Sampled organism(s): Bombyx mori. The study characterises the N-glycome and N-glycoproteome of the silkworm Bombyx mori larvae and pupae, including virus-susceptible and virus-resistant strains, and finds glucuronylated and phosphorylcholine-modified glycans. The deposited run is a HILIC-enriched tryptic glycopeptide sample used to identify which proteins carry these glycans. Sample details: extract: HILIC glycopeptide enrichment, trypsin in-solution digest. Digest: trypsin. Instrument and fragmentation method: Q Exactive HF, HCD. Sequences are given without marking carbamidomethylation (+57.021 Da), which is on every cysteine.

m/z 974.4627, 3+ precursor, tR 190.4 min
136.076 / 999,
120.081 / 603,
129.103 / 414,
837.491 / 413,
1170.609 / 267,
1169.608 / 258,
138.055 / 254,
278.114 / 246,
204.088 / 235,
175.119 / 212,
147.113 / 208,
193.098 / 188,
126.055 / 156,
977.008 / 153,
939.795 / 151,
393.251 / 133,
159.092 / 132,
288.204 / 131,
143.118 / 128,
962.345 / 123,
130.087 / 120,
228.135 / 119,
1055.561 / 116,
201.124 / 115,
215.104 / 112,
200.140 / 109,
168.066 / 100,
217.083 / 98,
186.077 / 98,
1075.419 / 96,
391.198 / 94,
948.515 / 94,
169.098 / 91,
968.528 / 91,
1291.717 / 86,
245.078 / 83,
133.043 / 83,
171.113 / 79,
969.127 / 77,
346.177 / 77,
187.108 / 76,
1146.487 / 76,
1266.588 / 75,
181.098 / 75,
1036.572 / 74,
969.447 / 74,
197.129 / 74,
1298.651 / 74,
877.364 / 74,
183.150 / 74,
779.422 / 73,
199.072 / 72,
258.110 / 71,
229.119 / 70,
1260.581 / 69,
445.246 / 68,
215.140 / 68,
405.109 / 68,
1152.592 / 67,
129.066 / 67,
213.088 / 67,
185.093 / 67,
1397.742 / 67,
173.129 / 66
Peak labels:
147.113	y1 +K
393.251	y3 +FV
197.129	y3 2+
837.491	y7
968.528	y8 +M
1055.561	y9 +S
1169.608	y10 +N
215.104	b2 +VD
962.345	b8
1075.419	b9 +I
129.103	y1-H2O
130.087	y1-NH3
187.108	a2
346.177	int(PTF)
391.198	int(YNI)
405.109	int(DEC)
445.246	int(PTFV)
120.081	immonium F
133.043	immonium C(cam)
136.076	immonium Y
1170.609	y10 iso1
Proposed peptides:
  VDVDECEDIASEYNINSMPTFVFVK	strong, 90%
Formula: C128H193N29O45S2; Calculated monoisotopic mass: 2920.3147 Da; Precursor mass error: +17.6 ppm; Backbone bonds with an ion: 9 of 24; From protein: Thioredoxin (778509, A0FDR1); Organism: Bombyx mori; Measured neutral mass: 2920.366 Da; Order not fixed by the main ion series: V1-D2, V3-D8, A10-I15, P19-V22, F23-V24